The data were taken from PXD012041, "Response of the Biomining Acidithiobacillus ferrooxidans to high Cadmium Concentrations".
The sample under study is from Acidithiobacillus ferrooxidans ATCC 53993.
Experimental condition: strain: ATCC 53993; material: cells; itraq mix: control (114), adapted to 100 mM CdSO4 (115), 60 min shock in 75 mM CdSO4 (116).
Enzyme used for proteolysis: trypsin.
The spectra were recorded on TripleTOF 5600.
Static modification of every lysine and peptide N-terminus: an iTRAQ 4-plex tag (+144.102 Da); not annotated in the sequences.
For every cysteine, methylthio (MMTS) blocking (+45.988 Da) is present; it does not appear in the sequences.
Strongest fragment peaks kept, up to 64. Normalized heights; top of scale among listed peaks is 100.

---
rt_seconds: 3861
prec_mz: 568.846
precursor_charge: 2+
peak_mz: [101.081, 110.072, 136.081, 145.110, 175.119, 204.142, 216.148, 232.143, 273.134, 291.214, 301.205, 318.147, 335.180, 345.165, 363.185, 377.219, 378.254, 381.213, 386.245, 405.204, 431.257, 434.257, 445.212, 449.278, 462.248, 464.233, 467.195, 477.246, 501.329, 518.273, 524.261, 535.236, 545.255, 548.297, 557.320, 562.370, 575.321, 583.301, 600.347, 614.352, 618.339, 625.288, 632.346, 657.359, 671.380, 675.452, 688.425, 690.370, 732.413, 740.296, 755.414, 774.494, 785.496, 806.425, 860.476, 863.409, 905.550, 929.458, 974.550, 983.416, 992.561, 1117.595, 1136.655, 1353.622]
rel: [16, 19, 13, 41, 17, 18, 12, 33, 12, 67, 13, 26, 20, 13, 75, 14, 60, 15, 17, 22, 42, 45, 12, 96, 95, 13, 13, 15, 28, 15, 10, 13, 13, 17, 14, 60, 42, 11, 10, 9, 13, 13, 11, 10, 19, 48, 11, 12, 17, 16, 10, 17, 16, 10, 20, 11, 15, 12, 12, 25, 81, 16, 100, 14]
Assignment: SMVIIASK
Confidence in the match: almost certain, 99%
Modifications: only the fixed ones | Elemental formula: C45[13C]6H93N11[15N]2O13S | Calculated monoisotopic mass: 1135.6879 Da | Explained intensity: 41% | Backbone bonds with an ion: 7 of 7 | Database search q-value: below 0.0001 | From protein: Phosphoketolase (DN052_07850, A0A2W1K3I8) | Position in protein: 566-573 | Organism: Acidithiobacillus ferrooxidans | Residues the ladder does not order: none
Peak identities:
145.110  tag ion
232.143  b(1)
291.214  y(1)
345.165  b(2)-H2O
363.185  b(2)
378.254  y(2)
434.257  a(3)
449.278  y(3)
462.248  b(3)
557.320  b(4)-H2O
562.370  y(4)
675.452  y(5)
688.425  b(5)
905.550  y(7)